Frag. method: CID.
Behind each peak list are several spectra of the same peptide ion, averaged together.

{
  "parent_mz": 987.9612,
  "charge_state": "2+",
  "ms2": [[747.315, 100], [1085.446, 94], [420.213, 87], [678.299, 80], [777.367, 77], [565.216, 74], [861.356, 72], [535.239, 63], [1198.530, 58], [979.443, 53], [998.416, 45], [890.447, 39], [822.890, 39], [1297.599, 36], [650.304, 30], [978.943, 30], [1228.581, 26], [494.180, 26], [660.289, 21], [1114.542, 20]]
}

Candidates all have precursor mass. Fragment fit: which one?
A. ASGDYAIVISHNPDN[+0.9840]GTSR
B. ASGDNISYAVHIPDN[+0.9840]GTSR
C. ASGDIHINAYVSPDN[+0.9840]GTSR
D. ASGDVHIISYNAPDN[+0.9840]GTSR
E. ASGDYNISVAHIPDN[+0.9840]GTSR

A

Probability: 99%
Peak annotations: 420.213 y4, 494.180 b5, 535.239 y5, 565.216 b6, 650.304 a7, 660.289 b7-H2O, 678.299 b7, 747.315 y7, 777.367 b8, 822.890 y15++, 861.356 y8, 890.447 b9, 978.943 prec-H2O++, 979.443 prec-H2O++ isotope, 998.416 y9, 1085.446 y10, 1114.542 b11, 1198.530 y11, 1228.581 b12, 1297.599 y12